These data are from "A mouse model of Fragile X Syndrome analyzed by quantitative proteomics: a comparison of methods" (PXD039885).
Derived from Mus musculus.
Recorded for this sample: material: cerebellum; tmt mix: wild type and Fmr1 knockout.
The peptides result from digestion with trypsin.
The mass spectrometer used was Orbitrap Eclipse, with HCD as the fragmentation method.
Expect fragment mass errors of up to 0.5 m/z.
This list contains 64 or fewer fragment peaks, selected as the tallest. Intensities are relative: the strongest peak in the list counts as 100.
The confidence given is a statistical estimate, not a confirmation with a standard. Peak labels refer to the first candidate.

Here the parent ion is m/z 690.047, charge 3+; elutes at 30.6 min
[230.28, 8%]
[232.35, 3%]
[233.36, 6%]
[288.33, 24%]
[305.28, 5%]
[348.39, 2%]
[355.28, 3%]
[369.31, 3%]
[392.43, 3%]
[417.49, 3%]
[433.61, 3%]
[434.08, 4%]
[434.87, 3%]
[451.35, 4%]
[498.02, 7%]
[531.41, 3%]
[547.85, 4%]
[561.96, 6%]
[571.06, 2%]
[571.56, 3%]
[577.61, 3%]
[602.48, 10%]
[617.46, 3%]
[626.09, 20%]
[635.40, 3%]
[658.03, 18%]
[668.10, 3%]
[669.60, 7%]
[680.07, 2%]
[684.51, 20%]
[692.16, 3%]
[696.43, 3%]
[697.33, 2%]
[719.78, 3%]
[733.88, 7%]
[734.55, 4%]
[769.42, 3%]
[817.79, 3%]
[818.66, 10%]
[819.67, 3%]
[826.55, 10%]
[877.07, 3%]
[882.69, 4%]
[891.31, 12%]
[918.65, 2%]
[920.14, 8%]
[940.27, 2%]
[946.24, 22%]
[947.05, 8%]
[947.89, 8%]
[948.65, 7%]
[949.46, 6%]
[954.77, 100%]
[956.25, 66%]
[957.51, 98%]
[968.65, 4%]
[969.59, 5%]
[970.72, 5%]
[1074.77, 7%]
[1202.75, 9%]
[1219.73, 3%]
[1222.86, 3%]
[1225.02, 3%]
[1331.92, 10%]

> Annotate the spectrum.
y2 = 288.33; y3 = 417.49; y4 = 531.41; y5 = 602.48; y7 = 818.66; y9 = 1074.77; y10 = 1202.75; y11 = 1331.92; b2^2 = 434.08; b3^2 = 498.02; b5^2 = 626.09; b6^2 = 669.60; b9^2 = 826.55; b10^2 = 891.31; b11^2 = 947.89; parent-H2O^3 = 684.51; y7 isotope = 819.67

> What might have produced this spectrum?
[TMTpro]-K[TMTpro]EQQQSEANELR - very high, 99%

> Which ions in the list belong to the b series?
b2, b3, b5, b6, b9, b10 and b11.

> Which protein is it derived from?
G kinase-anchoring protein 1 (Gkap1, Q9JMB0), residues 63 to 74.

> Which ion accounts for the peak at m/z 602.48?
Identity of m/z 602.48: y5 - the last 5 residues (ANELR), charge 1+.